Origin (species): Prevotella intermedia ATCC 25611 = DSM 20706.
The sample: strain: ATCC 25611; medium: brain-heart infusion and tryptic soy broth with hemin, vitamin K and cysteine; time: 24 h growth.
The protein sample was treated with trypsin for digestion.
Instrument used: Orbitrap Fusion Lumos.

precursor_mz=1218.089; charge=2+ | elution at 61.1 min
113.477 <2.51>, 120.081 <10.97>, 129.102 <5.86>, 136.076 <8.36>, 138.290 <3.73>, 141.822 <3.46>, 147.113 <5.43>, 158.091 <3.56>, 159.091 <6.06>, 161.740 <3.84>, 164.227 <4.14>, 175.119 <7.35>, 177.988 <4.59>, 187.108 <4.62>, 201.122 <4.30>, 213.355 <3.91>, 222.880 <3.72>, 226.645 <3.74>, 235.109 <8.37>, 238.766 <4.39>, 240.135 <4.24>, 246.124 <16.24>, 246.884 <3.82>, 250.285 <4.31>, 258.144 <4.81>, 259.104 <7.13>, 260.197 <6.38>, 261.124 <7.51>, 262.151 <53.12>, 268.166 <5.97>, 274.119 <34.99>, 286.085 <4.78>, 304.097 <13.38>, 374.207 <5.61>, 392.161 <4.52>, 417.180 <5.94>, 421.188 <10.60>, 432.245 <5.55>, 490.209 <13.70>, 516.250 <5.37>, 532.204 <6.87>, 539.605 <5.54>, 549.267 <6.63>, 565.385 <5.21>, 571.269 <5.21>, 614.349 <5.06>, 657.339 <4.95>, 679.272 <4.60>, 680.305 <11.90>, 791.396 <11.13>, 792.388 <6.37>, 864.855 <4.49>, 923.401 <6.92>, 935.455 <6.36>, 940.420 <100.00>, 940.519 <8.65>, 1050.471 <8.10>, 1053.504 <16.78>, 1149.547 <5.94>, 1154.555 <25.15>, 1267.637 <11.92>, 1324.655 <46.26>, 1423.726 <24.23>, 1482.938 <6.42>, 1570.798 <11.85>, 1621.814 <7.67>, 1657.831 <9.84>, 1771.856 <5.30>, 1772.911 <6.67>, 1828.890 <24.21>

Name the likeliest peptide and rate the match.
SWFSVGNSFVGLTIPYMTADSR
Confidence: confident

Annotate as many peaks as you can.
120.081 F immonium, 136.076 Y immonium, 158.091 y1-NH3, 159.091 W immonium, 175.119 y1, 187.108 internal-SV, 235.109 internal-FS, 246.124 a2, 259.104 internal-GNS, 261.124 internal-PY, 262.151 y2, 274.119 b2, 374.207 internal-IPY, 421.188 b3, 490.209 b4-H2O, 549.267 y5, 679.272 internal-PYMTAD, 680.305 y6, 923.401 y8-NH3, 940.420 y8, 1053.504 y9, 1154.555 y10, 1267.637 y11, 1324.655 y12, 1423.726 y13, 1570.798 y14, 1657.831 y15, 1771.856 y16, 1828.890 y17
Likely interfering peptide: GIGSINAGGSPLYVVDGSPFDGDIK, charge 2, m/z 1218.10; its peaks: 147.113 y1, 260.197 y2, 432.245 y4, 791.396 y7, 1050.471 y10, 1149.547 y11, 1621.814 y15